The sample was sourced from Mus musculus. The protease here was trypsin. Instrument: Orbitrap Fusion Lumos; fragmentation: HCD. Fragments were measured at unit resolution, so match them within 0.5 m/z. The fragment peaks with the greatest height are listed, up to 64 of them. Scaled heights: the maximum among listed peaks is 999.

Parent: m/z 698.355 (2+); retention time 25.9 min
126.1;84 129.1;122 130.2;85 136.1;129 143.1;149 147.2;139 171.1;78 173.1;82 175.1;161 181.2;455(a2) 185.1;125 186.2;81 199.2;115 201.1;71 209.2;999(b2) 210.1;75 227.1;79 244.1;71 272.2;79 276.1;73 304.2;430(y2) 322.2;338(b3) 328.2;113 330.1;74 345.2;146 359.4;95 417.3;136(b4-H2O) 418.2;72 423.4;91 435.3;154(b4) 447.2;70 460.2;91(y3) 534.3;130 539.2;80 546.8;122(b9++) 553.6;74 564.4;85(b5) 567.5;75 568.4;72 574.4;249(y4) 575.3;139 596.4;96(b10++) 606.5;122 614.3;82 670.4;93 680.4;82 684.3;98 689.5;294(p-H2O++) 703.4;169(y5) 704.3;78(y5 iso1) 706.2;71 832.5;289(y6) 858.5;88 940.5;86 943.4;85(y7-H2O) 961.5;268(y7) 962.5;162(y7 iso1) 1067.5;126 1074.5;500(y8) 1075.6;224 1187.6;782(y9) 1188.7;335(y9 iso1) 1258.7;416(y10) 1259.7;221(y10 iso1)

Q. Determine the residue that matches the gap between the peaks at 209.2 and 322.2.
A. Observed 113.0, residue mass 113.1, matched to leucine or isoleucine (L/I).

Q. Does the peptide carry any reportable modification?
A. None to report.

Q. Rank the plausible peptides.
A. HALLEEENRVW (very strong)

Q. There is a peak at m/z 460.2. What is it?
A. The ion observed at m/z 460.2 is y3. It represents the last 3 residues (RVW), charge 1+.